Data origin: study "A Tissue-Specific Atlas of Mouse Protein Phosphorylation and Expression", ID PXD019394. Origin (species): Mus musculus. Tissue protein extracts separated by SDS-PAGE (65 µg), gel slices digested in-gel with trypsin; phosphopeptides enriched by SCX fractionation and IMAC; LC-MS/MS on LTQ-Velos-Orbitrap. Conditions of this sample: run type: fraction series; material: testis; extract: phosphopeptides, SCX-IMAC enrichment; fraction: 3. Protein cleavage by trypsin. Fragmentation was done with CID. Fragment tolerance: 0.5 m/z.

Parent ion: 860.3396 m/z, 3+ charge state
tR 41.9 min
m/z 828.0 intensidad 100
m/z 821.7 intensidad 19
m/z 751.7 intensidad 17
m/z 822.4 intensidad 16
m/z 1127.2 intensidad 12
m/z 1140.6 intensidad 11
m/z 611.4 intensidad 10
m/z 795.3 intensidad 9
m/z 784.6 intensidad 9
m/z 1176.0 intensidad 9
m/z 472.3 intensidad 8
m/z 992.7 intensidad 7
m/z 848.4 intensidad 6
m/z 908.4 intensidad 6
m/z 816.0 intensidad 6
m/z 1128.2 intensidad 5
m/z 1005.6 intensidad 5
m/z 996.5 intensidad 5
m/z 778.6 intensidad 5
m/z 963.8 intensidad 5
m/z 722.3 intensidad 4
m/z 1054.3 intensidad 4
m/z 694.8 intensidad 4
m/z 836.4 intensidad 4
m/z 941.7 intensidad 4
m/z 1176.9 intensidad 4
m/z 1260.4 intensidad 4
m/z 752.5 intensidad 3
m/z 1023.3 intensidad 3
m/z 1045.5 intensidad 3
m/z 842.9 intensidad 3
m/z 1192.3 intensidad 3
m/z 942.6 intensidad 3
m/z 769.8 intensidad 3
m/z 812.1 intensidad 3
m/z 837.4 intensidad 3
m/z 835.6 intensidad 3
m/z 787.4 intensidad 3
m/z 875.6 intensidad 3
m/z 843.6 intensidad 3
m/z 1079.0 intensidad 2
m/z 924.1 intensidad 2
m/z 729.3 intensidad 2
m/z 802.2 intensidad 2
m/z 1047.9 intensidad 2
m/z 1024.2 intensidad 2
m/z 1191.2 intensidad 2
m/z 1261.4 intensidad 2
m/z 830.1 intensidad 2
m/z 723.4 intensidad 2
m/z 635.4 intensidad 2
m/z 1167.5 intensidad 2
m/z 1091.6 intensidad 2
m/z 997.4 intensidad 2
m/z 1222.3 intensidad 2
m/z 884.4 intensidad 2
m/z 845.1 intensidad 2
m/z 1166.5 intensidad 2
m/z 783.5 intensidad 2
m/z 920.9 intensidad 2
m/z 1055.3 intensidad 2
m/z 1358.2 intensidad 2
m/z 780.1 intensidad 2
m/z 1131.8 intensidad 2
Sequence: DIAS[Phospho]ETDEHLS[Phospho]PTDGESYPVEK (favoured); else DIASET[Phospho]DEHLS[Phospho]PTDGESYPVEK (outside chance)
Source protein: A-kinase anchor protein 17B (Akap17b, A2A3V1)
Protein positions: 668-689
Measured neutral mass: 2577.997 Da
Interpreted peaks (first sequence):
- 828.0: precursor-H3PO4^3
- 751.7: y13^2
- 822.4: y21^3
- 1127.2: y20-H3PO4^2
- 1140.6: y19^2
- 611.4: y11^2
- 795.3: b7-NH3
- 784.6: y20^3
- 1176.0: y20^2
- 472.3: y4
- 992.7: y17^2
- 908.4: y8
- 816.0: b15-H3PO4^2
- 722.3: y6
- 694.8: y12^2
- 836.4: b14^2
- 1260.4: b11-H3PO4
- 835.6: y15-H3PO4^2
- 787.4: b14-H3PO4^2
- 924.1: b17-H3PO4^2
- 1261.4: b11-H3PO4 isotope
- 723.4: y6 isotope